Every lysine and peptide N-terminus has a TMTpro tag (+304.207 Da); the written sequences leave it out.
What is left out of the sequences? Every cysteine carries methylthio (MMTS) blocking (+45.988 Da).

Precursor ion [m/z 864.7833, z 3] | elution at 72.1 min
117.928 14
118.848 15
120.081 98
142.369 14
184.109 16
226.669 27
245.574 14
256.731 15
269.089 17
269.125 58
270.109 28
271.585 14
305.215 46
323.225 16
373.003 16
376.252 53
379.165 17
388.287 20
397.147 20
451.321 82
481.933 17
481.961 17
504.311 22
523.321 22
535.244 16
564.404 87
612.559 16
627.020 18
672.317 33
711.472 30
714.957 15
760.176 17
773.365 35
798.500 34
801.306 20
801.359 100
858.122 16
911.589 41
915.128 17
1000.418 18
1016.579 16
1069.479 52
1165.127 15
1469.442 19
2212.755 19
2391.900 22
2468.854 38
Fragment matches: 451.321 -> y1 +K; 564.404 -> y2 +I; 711.472 -> y3 +F; 798.500 -> y4 +S; 911.589 -> y5 +L; 376.252 -> b1 +A; 523.321 -> b2 +F; 672.317 -> b3 +C; 801.359 -> b4 +E; 1069.479 -> b7 +PGN; 773.365 -> a4; 269.125 -> PGN internal; 120.081 -> Imm-F; 305.215 -> tag ion
Possible peptides: {"AFCEPGNVENNGVLSFIK": "very strong, 99%"}
Mods: only the fixed ones
Calculated mass: 2591.3373 Da
Matched intensity: 56%
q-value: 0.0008
Protein match: Tyrosine--tRNA ligase, cytoplasmic (YARS1, P54577)
Location: 248-265
Protein's organism: Homo sapiens
Measured neutral mass: 2591.328 Da

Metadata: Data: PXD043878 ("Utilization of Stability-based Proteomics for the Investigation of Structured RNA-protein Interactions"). Species: Homo sapiens. The digest was prepared with trypsin. Measured on Orbitrap Exploris 480 (HCD).